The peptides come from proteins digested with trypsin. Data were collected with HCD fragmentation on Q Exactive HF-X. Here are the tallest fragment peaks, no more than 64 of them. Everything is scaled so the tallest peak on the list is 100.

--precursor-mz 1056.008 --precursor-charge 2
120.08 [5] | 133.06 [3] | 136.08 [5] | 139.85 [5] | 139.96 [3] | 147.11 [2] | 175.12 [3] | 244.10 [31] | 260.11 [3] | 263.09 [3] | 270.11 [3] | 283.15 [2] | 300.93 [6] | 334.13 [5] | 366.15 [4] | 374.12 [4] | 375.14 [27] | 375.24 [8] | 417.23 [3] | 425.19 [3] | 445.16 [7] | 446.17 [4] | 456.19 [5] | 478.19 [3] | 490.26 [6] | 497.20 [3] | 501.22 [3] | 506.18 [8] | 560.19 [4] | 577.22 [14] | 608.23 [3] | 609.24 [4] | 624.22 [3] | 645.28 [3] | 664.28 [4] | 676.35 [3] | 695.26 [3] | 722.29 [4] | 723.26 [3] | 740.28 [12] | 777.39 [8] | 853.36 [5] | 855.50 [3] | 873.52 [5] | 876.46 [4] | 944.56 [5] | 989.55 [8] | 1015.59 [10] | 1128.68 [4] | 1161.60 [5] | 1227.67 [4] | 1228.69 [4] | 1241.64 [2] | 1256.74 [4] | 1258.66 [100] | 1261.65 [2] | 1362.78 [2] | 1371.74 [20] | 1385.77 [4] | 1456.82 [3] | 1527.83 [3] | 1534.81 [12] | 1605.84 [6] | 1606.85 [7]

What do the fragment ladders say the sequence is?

Charge 2+ and m/z 1056.008 put the neutral mass of the precursor at 2110.001 Da.

Beginning at water plus a proton (19.018), read the y ions from the C-terminus:
y1 175.12: +156.10 = R
y3 375.24: +200.12 = a gap consistent with L/I + S, or T + V
y4 490.26: +115.02 = D
y5 676.35: +186.09 = W
y6 777.39: +101.04 = T
y7 876.46: +99.07 = V
y8 989.55: +113.09 = L/I
y10 1161.60: +172.05 = a gap consistent with D + G
y11 1258.66: +97.06 = P
y12 1371.74: +113.08 = L/I
y13 1534.81: +163.07 = Y
y14 1605.84: +71.03 = A
Step from the final y ion to the whole peptide (MH+): 505.17 = a gap, not read here

The b series goes from the N-terminus, and its starting value is a proton (1.007):
b2 244.10: +243.09 = a gap consistent with D + Q, or E + N, or G + W
b3 375.14: +131.04 = M
b4 506.18: +131.04 = M
b5 577.22: +71.04 = A
b6 740.28: +163.06 = Y
b7 853.36: +113.08 = L/I

Together the steps give (243.09 Da)MMAYLP(172.05 Da)LVTWD(200.12 Da)R, with each open stretch written as its mass. Each L may be isoleucine.

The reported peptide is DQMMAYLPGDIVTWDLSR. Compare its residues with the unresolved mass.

243.09 Da is DQ, whose residues add up to 243.086.
172.05 Da is GD, whose residues add up to 172.048.
200.12 Da is LS, whose residues add up to 200.116.
Peptide mass: 2109.986 Da (calculated).

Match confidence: probable
Fragment annotation: 1258.66 y(11), 244.10 b(2), 375.14 b(3), 1371.74 y(12), 577.22 b(5), 740.28 b(6), 1534.81 y(13), 506.18 b(4), 375.24 y(3), 989.55 y(8), 777.39 y(6), 1606.85 y(14) M+1, 1605.84 y(14), 490.26 y(4), 853.36 b(7), 1161.60 y(10), 334.13 internal MMA, 136.08 Imm-Y, 560.19 b(5)-17, 366.15 internal MAY, 876.46 y(7), 676.35 y(5), 175.12 y(1), 263.09 internal MM, 723.26 b(6)-17, 270.11 internal PGD, 260.11 internal QM, 1241.64 y(11)-17
Apparently also in the isolation window: GPWDEAAEQIAAGAVLEGTVK [z=2] - 147.11 y(1), 456.19 b(4), 873.52 y(9), 944.56 y(10), 1015.59 y(11), 1128.68 y(12), 1256.74 y(13), 1385.77 y(14), 1456.82 y(15)